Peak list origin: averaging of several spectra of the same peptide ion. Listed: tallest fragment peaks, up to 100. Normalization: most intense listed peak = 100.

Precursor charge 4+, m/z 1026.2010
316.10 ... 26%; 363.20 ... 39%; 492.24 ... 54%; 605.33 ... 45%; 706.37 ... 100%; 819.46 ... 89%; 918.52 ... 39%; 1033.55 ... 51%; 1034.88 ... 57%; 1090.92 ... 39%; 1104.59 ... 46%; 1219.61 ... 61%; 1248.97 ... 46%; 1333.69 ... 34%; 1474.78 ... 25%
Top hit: DDTQIHTHMC[Carbamidomethyl]YC[Carbamidomethyl]EFN[Deamidated]DIMDSIAALDADVITIETSR, very likely, 90%
Mods: carbamidomethylation on C10, carbamidomethylation on C12 and deamidation on N15; Formula: C171H265N45O64S4; Bond coverage: 11 of 34; Protein's organism: Escherichia coli; Order taken from the database: D1-D16, I17-I21, A22-L24, T33-R35
Annotation: 363.20 [y3], 492.24 [y4], 605.33 [y5], 706.37 [y6], 819.46 [y7], 918.52 [y8], 1033.55 [y9], 1034.88 [b16^2+], 1104.59 [y10], 1219.61 [y11], 1248.97 [b20-H2O^2+], 1474.78 [y14]

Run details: The material is from Escherichia coli. The technique used to fragment the peptides was HCD.